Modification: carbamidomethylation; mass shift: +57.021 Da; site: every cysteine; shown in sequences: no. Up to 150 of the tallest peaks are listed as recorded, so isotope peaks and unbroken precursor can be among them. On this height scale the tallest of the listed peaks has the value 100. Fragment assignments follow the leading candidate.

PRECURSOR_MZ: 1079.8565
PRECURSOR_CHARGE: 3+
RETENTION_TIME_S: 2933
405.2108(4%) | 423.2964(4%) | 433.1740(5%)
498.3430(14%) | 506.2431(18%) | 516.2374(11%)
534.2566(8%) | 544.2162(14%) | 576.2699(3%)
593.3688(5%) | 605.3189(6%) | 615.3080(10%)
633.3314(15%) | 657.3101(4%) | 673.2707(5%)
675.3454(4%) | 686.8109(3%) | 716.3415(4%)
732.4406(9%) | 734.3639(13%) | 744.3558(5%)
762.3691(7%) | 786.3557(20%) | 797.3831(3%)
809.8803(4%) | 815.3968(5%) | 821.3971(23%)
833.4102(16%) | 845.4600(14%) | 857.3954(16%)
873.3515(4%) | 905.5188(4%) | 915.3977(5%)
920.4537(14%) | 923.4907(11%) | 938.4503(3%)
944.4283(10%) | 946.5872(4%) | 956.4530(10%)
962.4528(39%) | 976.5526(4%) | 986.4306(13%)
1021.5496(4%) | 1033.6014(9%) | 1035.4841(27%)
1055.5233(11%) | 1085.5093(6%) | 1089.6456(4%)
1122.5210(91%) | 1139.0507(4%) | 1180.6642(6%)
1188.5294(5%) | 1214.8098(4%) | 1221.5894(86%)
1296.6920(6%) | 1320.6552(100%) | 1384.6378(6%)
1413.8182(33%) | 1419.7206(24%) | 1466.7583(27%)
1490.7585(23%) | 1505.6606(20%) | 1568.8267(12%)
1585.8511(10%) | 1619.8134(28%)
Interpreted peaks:
  506.24 y4
  605.32 y5 +V
  734.36 y6 +E
  821.40 y7 +S
  920.45 y8 +V
  1035.48 y9 +D
  1122.52 y10 +S
  1221.59 y11 +V
  1320.66 y12 +V
  1419.72 y13 +V
  1490.76 y14 +A
  1619.81 y15 +E
  534.26 b5
  633.33 b6 +V
  762.37 b7 +E
  833.41 b8 +A
  962.45 b9 +E
  1188.53 b11 +PE
  1505.66 b14 +TTD
  716.34 y6-18
  516.24 b5-18
  615.31 b6-18
  744.36 b7-18
  815.40 b8-18
  944.43 b9-18
  657.31 internal PETTDI
Best candidate: FAESVVEAEPETTDIEAVVVSDVSEVTEEK (99%)
Modifications: none
Molecular formula: C139H221N31O57
Monoisotopic mass: 3236.5348 Da
Mass error: +4.0 ppm
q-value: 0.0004

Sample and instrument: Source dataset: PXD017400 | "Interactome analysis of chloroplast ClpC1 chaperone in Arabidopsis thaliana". Source organism: Arabidopsis thaliana. Conditions of this sample: material: rosette leaf, StrepTactin affinity eluate. Protease for the digest: trypsin. MS/MS acquired on Q Exactive.